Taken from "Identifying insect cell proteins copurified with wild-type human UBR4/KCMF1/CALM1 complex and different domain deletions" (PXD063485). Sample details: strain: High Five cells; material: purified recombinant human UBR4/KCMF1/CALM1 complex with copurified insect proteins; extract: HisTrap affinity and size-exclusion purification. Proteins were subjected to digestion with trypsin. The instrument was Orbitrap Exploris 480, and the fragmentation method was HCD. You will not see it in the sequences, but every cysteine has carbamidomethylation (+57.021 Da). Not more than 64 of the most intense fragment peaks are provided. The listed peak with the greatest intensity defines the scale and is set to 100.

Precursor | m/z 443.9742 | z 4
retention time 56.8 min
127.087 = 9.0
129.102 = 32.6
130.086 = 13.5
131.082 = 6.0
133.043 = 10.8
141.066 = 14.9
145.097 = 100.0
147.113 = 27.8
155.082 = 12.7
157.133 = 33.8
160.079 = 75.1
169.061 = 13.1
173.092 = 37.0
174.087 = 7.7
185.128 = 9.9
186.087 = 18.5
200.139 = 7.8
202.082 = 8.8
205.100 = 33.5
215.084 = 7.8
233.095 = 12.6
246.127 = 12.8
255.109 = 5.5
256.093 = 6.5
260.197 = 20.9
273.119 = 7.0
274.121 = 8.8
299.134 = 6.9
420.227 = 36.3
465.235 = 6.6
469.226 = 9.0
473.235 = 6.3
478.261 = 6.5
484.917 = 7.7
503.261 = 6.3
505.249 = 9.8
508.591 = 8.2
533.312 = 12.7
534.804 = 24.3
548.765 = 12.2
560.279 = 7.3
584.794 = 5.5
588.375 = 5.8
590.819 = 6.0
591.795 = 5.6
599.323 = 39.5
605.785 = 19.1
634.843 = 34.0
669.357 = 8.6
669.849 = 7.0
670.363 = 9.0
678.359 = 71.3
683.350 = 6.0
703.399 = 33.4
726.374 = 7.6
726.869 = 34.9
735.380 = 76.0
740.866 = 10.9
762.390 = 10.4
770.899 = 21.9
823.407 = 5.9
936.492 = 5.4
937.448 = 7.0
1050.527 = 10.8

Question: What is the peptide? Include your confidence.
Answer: MTANSAELREHLCLK
Estimated confidence: 99%
Other possibilities: none

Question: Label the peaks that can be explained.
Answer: internal-TA-CO (145.097), y12^2 (735.380), y11^2 (678.359), y9^2 (599.323), internal-TA (173.092), y3 (420.227), y12-NH3^2 (726.869), y10^2 (634.843), a2 (205.100), y1-H2O (129.102), y1 (147.113), y8^2 (534.804), y13^2 (770.899), y2 (260.197), internal-AN (186.087), y1-NH3 (130.086), internal-LC-CO (246.127), internal-TA-H2O (155.082), y4 (533.312), b2 (233.095), immonium C(cam) (133.043), y13-NH3^2 (762.390), internal-NS (202.082), internal-LC (274.121), y11-H2O^2 (669.357), b2-H2O (215.084), internal-NS-CO (174.087), y12-H2O^2 (726.374), internal-ANS (273.119), y11-NH3^2 (669.849), y7^2 (478.261), internal-ANS-H2O (255.109)

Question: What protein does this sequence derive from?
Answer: Nuclear pore complex protein (LOC113505821, A0A7E5WVA0), residues 643 to 657.

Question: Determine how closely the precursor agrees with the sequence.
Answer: Theoretical m/z 443.9750; mass error -1.8 ppm.